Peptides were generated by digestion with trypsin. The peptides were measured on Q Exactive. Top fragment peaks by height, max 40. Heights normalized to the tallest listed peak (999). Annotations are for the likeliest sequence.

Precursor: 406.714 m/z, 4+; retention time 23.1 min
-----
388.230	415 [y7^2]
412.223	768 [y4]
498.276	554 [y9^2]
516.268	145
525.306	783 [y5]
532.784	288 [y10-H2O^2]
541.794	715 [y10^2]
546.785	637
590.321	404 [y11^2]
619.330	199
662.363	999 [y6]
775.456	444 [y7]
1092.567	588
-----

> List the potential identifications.
FAPEPSGYLHIGHAK
P(correct): 0.99
Next best: none close